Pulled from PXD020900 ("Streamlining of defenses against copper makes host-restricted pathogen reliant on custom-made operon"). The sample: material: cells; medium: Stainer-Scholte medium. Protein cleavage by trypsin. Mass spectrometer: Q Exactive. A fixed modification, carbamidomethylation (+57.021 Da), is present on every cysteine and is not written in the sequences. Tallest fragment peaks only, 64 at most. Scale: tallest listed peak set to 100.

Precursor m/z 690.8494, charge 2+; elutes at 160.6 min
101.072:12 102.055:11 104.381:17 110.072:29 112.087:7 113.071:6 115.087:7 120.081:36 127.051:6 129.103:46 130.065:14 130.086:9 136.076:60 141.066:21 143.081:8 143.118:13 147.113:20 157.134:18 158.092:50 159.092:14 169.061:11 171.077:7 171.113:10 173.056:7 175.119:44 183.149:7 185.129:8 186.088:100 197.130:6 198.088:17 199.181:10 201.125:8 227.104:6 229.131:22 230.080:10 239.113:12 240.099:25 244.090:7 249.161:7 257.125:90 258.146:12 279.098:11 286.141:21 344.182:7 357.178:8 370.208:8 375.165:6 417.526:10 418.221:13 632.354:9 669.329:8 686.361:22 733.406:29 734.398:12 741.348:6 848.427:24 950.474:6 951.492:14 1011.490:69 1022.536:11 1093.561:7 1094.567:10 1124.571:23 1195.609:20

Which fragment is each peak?
y1	175.119
y3	418.221
y5	632.354
y6	733.406
y7	848.427
y8	1011.490
y9	1124.571
y10	1195.609
b2	186.088
b3	257.125
b4	370.208
b2-NH3	169.061
b3-H2O	239.113
b3-NH3	240.099
a2	158.092
a3	229.131
AA-CO internal	115.087
AA internal	143.081
IG-CO internal	143.118
AI-CO internal	157.134
IG internal	171.113
AI internal	185.129
YD internal	279.098
immonium R-NH3	112.087
immonium Y	136.076
immonium W	159.092

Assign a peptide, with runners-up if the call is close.
NAAIYDTTIGWR
How sure: 99%

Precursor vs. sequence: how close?
Error in ppm: +0.6 (calculated m/z 690.8490).

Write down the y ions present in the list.
y1, y3, y5, y6, y7, y8, y9 and y10.

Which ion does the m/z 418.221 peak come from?
m/z 418.221, ion y3, the last 3 residues (GWR), charge 1+.